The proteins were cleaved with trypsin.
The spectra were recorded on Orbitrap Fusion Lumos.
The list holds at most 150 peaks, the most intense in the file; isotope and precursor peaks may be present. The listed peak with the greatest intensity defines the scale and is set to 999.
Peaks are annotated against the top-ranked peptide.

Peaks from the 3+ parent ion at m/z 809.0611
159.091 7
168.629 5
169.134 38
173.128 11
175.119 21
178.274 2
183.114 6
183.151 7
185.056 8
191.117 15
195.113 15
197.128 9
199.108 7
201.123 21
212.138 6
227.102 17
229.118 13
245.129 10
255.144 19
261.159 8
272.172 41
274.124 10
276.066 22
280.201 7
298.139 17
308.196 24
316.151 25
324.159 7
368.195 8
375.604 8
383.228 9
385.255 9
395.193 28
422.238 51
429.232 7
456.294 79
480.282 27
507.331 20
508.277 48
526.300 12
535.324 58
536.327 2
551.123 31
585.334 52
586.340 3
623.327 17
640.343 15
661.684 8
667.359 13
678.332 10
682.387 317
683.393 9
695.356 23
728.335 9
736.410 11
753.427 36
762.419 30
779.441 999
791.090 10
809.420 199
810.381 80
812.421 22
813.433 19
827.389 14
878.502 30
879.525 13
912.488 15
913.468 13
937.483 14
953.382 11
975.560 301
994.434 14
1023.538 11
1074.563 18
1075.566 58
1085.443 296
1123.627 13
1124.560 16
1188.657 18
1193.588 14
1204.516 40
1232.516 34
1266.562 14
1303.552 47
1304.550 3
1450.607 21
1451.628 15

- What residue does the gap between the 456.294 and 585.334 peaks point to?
  A difference of 129.040 is observed; it matches glutamate (E), residue mass 129.043.

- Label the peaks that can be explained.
  y1 175.119, y2 272.172, y3 385.255, y4 456.294, y5 585.334, y6 682.387, y7 779.441, y8 878.502, y9 975.560, b5 526.300, b6 640.343, b7 753.427, b8 913.468, b11 1303.552, b12 1450.607, y2-NH3 255.144, y7-NH3 762.419, b7-NH3 736.410, a2 191.117, internal PV-CO 169.134, internal PP 195.113, internal PV 197.128, internal PE-CO 199.108, internal PE 227.102, internal FP 245.129, internal LC[+57.0215] 274.124, internal C[+57.0215]D 276.066, internal PEA 298.139, internal PPL 308.196, internal PPEA 395.193, internal PPLN 422.238, internal PPEAI 508.277, internal PPLNL 535.324, internal C[+57.0215]DC[+57.0215]D 551.123, internal PPLNLC[+57.0215] 695.356, internal PPLNL M+1 536.327, y5 M+1 586.340, y6 M+1 683.393, b11 M+1 1304.550

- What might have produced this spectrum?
  #1 FAPPLNLC[+57.0215]DC[+57.0215]DFPVPPEAIPR: confident

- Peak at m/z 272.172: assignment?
  The ion at m/z 272.172 is y2, corresponding to the last 2 residues (PR), charge 1+.